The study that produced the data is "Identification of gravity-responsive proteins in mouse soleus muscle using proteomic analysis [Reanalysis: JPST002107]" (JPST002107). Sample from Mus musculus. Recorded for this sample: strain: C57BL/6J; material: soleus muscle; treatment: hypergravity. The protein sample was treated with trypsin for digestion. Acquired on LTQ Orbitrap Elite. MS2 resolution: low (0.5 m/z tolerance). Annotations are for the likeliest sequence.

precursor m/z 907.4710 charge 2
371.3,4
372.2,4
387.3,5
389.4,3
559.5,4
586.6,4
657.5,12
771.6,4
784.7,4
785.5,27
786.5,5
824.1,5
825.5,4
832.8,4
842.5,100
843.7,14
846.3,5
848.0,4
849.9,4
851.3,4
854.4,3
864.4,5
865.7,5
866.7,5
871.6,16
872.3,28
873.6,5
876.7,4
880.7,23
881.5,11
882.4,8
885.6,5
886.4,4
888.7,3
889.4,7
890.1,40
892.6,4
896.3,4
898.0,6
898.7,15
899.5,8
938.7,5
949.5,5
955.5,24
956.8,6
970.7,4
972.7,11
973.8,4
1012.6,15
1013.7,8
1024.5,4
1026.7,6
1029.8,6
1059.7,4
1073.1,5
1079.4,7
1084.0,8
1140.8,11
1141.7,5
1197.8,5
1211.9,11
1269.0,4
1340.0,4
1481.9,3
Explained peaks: y7 = 842.5 | y6 = 785.5 | y8 or b9-NH3 = 955.5 | b10-NH3 = 1012.6 | p-H2O++ = 898.7 | b6-NH3 = 657.5 | y10 = 1140.8 | y11 = 1211.9 | b9 = 972.7 | b10-NH3 iso1 = 1013.7 | y9 = 1026.7 | b3-NH3 = 387.3 | y10 iso1 = 1141.7 | y6 iso1 = 786.5 | y7-NH3 = 825.5 | b9 iso1 = 973.8 | b7-NH3 = 771.6 | y3-H2O = 371.3 | b5-NH3 = 586.6 | y14 = 1481.9 | y3 = 389.4
Assignment: [+57.0215]-QFAAQANAIGPWIQNK (0.65)